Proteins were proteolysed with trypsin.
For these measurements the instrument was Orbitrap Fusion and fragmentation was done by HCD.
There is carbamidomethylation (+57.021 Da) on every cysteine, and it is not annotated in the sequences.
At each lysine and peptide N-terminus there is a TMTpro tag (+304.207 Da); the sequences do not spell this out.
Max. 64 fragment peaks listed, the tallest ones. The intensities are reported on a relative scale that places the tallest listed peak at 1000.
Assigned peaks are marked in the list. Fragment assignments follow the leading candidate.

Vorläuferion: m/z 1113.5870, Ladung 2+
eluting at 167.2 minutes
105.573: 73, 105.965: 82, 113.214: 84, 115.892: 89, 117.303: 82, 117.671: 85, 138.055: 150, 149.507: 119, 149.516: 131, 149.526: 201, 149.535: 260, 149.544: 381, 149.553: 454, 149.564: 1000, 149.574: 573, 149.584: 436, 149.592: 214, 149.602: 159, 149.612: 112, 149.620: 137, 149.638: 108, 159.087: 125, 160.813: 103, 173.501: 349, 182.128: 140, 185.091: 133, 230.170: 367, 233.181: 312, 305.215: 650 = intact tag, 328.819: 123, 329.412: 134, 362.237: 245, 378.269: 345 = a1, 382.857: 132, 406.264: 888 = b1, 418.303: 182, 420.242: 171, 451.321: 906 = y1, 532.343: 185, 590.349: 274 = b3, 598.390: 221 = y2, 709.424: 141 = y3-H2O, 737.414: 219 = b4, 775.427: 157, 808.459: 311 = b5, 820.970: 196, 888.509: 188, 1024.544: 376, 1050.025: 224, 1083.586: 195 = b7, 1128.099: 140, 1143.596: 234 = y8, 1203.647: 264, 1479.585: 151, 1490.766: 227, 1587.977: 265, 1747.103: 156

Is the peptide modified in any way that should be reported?
None to report.

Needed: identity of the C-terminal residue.
Residue: lysine (K).

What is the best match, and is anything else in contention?
TPSFAFQGGSNTEFK
Certainty: high, 99%